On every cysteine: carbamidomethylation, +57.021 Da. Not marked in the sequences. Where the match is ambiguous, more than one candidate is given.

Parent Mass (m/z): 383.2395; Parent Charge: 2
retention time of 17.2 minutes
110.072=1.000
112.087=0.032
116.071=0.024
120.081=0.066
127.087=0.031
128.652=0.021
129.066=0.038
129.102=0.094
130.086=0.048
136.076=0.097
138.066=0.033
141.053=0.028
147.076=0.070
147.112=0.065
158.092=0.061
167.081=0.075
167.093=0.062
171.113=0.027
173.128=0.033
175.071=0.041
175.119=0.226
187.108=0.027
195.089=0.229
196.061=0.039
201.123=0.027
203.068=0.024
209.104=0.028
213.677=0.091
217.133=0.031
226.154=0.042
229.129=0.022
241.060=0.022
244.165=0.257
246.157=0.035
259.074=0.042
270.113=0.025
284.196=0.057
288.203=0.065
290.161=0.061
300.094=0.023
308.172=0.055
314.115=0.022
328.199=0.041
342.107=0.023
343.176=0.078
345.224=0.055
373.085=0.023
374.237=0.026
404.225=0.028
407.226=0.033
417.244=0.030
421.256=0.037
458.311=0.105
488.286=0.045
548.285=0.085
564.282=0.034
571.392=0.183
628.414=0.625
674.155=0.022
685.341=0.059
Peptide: HGLLVAR
ID confidence: high, 99%
Alternative assignments: nothing close
Modified residues: none; Molecular formula: C34H60N12O8; Calculated mass: 764.4657 Da; Backbone bonds with an ion: 6 of 6; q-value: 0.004; Precursor neutral mass: 764.464 Da; Peptide ends: one end was not made by the enzyme
Ions assigned: 110.072 = imm(H) | 112.087 = imm(R-NH3) | 158.092 = y1-NH3 | 167.093 = a2 | 171.113 = int. GL | 175.119 = y1 | 195.089 = b2 | 229.129 = y2-NH3 | 246.157 = y2 | 284.196 = int. GLL | 290.161 = b3-H2O | 308.172 = b3 | 328.199 = y3-NH3 | 345.224 = y3 | 374.237 = precursor-H2O 2+ | 421.256 = b4 | 458.311 = y4 | 571.392 = y5 | 628.414 = y6

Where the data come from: Organism: Homo sapiens. Protease: trypsin. Instrument: Q Exactive HF; fragmentation: HCD.